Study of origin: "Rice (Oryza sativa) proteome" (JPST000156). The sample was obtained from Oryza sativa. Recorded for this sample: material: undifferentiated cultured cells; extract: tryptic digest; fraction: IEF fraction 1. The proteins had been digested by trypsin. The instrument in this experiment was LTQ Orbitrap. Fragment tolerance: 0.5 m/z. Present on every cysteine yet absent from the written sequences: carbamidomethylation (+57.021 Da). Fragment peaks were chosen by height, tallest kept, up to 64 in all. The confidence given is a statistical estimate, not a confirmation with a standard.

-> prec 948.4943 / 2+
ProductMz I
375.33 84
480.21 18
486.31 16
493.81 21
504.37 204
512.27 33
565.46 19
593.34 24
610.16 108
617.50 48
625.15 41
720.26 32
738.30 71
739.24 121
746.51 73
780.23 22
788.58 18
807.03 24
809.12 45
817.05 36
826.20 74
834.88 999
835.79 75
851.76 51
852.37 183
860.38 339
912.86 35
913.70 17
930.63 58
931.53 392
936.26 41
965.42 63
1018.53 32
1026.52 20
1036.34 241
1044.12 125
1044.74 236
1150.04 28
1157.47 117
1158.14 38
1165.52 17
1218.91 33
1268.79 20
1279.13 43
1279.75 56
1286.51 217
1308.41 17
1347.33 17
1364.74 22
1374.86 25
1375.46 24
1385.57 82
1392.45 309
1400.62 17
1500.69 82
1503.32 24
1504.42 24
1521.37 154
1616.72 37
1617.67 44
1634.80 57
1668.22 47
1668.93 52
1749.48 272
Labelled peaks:
y15++	834.88
y8	931.53
y7	860.38
b13	1392.45
b10	1036.34
y9	1044.74
y11	1286.51
y4	504.37
b8	852.37
b7	739.24
y10	1157.47
b6	610.16
y3	375.33
y12	1385.57
y13	1500.69
y6	746.51
b9	965.42
b15	1634.80
b12	1279.75
y15	1668.93
b15-NH3	1617.67
b15-H2O	1616.72
b10-H2O	1018.53
b6-NH3	593.34
b13-NH3	1375.46
y9-H2O	1026.52
Call: INPADVEIIANELELDK
Confidence: very strong
Lower-ranked matches: none
PTMs: none; Monoisotopic mass: 1894.9888 Da; Cleavages seen: 13 of 16; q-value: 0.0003; From protein: Huntingtin interacting protein K, putative, expressed (LOC_Os03g61680, Q7Y139); Protein positions: 88-104; Measured neutral mass: 1894.974 Da; Order not fixed by the main ion series: I1-N2, P3-A4, D16-K17